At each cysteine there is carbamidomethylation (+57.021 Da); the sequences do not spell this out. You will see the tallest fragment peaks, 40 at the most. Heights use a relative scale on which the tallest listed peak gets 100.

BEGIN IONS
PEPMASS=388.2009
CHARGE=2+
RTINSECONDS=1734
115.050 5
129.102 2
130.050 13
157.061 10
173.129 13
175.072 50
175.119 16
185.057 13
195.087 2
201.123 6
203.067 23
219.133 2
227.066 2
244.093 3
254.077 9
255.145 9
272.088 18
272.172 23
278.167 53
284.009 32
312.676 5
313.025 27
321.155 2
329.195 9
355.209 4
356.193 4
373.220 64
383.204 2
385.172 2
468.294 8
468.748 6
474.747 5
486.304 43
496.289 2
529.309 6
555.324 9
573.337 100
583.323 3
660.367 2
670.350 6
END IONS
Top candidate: DSSLTPR
Confidence in the match: 99%
Elemental formula: C31H54N10O13
Matched intensity: 75%
Bonds covered: 6 of 6
Protein: RELT-like protein 2 (RELL2, Q8NC24)
Neutral mass: 774.387 Da
Matched peaks: internal-SL-CO at 173.129 | a2 at 175.072 | y1 at 175.119 | b2-H2O at 185.057 | internal-SL at 201.123 | b2 at 203.067 | y2-NH3 at 255.145 | b3-H2O at 272.088 | y2 at 272.172 | y5-H2O^2 at 278.167 | y3-H2O at 355.209 | y3-NH3 at 356.193 | y3 at 373.220 | b4-H2O at 385.172 | y4-H2O at 468.294 | y4 at 486.304 | y5-H2O at 555.324 | y5 at 573.337 | y6 at 660.367

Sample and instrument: The sample originates from Homo sapiens. Cleavage enzyme: trypsin. MS/MS fragmentation: HCD.